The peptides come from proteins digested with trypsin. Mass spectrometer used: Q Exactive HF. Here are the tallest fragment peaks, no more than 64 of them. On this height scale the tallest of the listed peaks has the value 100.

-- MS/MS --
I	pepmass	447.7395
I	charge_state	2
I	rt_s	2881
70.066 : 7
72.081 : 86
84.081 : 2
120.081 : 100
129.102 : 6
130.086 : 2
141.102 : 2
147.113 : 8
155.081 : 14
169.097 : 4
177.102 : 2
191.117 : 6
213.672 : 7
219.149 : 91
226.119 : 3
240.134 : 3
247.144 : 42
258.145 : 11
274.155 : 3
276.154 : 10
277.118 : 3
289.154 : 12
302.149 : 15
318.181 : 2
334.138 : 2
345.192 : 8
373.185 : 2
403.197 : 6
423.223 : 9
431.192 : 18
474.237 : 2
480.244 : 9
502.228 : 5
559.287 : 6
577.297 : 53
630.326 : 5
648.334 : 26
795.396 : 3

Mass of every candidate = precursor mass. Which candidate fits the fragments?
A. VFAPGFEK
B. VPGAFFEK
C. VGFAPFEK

A

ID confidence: very strong, 99%
Assignments: 120.081 = imm(F), 219.149 = a2, 72.081 = imm(V), 577.297 = y5, 247.144 = b2, 648.334 = y6, 431.192 = internal PGFE, 302.149 = internal PGF, 155.081 = internal PG, 289.154 = y5++, 258.145 = y2-H2O, 276.154 = y2, 480.244 = y4, 423.223 = y3, 147.113 = y1, 70.066 = imm(P), 129.102 = y1-H2O, 559.287 = y5-H2O, 630.326 = y6-H2O, 169.097 = internal AP, 226.119 = internal APG, 277.118 = internal FE, 795.396 = y7, 318.181 = b3, 130.086 = y1-NH3, 373.185 = internal FAPG, 84.081 = imm(K-NH3), 334.138 = internal GFE, 141.102 = internal AP-CO